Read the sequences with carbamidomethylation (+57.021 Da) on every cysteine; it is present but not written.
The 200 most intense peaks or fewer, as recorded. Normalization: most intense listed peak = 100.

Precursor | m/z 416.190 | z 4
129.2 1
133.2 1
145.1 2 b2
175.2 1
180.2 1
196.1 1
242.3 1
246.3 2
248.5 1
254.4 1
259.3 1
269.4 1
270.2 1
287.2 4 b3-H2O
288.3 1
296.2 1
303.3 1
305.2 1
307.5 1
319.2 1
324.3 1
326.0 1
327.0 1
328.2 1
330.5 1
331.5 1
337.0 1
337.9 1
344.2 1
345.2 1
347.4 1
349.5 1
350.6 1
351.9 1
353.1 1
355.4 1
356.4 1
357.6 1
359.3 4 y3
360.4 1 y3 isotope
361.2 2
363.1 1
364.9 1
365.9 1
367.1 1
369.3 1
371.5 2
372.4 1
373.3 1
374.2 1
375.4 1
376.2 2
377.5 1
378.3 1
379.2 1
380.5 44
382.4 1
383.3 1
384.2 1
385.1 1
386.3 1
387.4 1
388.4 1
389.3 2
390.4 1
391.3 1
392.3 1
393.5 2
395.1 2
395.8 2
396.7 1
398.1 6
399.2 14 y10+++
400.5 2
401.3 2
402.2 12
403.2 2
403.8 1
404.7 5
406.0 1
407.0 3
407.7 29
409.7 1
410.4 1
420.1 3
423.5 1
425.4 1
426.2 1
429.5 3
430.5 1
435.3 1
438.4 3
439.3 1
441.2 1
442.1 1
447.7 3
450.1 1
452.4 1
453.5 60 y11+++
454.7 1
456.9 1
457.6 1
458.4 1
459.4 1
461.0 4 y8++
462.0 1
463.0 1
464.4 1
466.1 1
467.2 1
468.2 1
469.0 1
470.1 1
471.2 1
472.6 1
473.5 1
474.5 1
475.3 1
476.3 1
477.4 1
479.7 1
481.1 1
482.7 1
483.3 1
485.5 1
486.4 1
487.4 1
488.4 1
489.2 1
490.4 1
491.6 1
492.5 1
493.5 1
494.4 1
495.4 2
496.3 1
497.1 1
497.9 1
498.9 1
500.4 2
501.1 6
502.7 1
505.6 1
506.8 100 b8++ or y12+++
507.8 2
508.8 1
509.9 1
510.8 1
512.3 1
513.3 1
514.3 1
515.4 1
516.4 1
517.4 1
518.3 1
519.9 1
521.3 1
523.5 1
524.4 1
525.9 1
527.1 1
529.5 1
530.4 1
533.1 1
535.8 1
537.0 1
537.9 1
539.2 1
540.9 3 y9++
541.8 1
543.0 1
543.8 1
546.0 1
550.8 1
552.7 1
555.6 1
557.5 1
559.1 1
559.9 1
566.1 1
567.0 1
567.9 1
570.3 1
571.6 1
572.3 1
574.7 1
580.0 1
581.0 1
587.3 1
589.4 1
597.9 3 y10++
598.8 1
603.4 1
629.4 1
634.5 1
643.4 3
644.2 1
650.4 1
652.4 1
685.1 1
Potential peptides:
1) GSCYNCNRPGHIAR: confident
PTMs: only the fixed ones
Matched intensity: 44%
Bonds covered: 6 of 13
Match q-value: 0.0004
Observed mass: 1660.731 Da
Residues the ladder does not order: G1-S2, N7-H11, I12-R14

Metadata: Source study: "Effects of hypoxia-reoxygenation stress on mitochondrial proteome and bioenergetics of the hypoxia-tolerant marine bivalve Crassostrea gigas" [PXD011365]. Sample source (organism): Magallana gigas. The sample: material: gill mitochondria; extract: phosphoprotein-enriched mitochondrial proteins. Protein digestion was performed with trypsin. Fragments were measured at unit resolution, so match them within 0.5 m/z.